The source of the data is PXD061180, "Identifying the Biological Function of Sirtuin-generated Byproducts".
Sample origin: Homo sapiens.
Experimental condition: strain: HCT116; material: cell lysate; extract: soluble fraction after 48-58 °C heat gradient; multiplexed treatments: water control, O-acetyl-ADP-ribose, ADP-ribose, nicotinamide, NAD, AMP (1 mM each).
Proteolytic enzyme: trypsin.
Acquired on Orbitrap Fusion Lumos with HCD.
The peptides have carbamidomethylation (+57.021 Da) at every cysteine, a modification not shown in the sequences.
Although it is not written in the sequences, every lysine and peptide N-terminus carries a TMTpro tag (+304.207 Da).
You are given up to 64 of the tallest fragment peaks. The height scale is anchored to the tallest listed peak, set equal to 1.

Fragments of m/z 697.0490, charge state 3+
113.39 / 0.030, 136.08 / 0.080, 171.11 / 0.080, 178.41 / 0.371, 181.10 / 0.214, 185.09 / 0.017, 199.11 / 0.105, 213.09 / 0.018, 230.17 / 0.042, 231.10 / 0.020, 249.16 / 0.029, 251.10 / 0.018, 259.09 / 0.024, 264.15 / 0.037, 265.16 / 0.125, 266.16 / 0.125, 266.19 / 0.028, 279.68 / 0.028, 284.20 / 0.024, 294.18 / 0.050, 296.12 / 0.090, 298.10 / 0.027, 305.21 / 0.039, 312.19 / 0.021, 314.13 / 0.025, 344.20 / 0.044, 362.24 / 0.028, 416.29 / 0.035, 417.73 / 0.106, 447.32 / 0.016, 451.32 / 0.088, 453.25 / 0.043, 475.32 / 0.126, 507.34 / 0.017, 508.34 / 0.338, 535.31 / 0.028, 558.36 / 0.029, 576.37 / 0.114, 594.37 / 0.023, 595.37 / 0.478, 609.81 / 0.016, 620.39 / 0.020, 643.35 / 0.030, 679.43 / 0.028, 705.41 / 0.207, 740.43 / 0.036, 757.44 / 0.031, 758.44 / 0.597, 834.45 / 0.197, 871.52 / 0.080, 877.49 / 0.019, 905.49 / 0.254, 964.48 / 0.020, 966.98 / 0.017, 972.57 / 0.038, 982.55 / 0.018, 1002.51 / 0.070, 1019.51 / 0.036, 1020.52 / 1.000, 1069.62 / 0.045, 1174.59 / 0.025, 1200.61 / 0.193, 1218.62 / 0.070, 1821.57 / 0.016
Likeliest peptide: GITEEADPTIYSGK [secure]
PTMs: only the fixed ones | Chemical formula: C80[13C]14H151N17[15N]4O31 | Precursor error: +0.8 ppm | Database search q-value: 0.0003 | Source protein: Cold shock domain-containing protein E1 (CSDE1, O75534) | Cleavage: one end was not made by the enzyme | Order not shown by the fragments: none
Fragment ions: 136.08: imm. Y, 171.11: internal PT-CO, 181.10: internal PT-H2O, 185.09: internal DP-CO, 199.11: internal PT, 213.09: internal DP, 231.10: internal TE, 251.10: internal YS, 259.09: internal EE, 294.18: internal PTI-H2O, 296.12: internal DPT-H2O, 305.21: whole tag, 312.19: internal PTI, 314.13: internal DPT, 362.24: b1, 447.32: a2, 451.32: y1, 475.32: b2, 508.34: y2, 535.31: y7++, 558.36: b3-H2O, 576.37: b3, 595.37: y3, 705.41: b4, 740.43: y4-H2O, 758.44: y4, 834.45: b5, 871.52: y5, 877.49: a6, 905.49: b6, 972.57: y6, 1002.51: b7-H2O, 1020.52: b7, 1069.62: y7, 1200.61: b9-H2O, 1218.62: b9